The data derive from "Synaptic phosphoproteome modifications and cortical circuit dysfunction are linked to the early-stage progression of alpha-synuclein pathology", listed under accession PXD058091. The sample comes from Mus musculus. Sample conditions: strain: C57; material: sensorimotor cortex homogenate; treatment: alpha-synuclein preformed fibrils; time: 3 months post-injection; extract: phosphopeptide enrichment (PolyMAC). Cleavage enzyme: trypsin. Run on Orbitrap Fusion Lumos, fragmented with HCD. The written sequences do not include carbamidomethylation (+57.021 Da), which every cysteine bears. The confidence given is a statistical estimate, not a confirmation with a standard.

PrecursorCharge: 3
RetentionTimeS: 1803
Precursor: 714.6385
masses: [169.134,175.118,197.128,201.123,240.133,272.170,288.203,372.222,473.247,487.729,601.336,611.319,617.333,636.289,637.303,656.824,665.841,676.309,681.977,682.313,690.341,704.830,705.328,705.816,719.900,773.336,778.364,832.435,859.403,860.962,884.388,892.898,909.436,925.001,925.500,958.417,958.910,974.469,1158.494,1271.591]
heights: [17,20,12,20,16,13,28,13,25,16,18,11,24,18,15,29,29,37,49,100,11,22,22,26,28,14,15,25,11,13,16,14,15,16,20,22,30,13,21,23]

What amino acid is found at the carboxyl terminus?
Arginine (R).

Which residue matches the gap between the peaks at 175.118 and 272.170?
A residue mass of 97.053, that of proline (P), matches the observed gap of 97.052.

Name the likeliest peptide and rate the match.
1) KMNDFHIS[Phospho]DDEEKNSPR	very strong

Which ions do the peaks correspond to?
ion	m/z
y1	175.12
y2	272.17
y4	473.25
y8++	487.73
y5	601.34
b5	636.29
prec-H3PO4+++	681.98
prec-H3PO4+++ 13C	682.31
y12-H3PO4++	704.83
y12-H3PO4++ 13C	705.33
b6	773.34
y13-H3PO4++	778.36
y15-H3PO4++	892.90
y16-H3PO4++	958.42
y10-H3PO4	1158.49
y11-H3PO4	1271.59